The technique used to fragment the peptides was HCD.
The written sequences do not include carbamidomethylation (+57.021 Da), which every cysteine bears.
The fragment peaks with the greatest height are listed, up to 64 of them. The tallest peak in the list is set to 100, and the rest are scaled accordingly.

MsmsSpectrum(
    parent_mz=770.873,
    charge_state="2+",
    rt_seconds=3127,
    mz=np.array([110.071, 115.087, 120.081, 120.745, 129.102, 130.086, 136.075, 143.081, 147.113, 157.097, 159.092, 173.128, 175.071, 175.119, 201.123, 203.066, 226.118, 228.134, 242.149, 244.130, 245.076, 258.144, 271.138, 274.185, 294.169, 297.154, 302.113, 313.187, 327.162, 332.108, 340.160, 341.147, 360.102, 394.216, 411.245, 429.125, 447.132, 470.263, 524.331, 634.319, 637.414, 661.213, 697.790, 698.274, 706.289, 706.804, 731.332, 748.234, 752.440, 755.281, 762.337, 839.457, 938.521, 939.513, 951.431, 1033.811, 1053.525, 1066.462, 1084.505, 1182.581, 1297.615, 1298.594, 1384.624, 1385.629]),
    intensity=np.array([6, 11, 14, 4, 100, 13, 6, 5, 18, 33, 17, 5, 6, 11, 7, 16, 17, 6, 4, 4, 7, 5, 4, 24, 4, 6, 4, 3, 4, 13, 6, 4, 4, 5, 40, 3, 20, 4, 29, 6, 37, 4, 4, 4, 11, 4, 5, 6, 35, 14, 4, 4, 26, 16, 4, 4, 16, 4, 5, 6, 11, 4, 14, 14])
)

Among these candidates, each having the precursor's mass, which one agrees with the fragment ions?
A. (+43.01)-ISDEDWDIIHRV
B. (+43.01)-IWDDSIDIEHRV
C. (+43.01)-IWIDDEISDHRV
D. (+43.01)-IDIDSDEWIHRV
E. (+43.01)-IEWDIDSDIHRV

Best fit: A
In terms of matched b and y ions, the counts are 10 for A, 4 for B, 4 for C, 6 for D and 5 for E.

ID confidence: almost certain, 99%
Peaks accounted for:
274.185 y_2
411.245 y_3
524.331 y_4
637.414 y_5
752.440 y_6
938.521 y_7
1182.581 y_9
1297.615 y_10
157.097 b_1
244.130 b_2
394.216 y_3-NH3
226.118 b_2-H2O
341.147 b_3-H2O
129.102 a_1
175.071 internal SD-CO
203.066 internal SD
245.076 internal DE
294.169 internal HR
302.113 internal DW
332.108 internal SDE
360.102 internal DED
447.132 internal SDED
110.071 imm(H)
159.092 imm(W)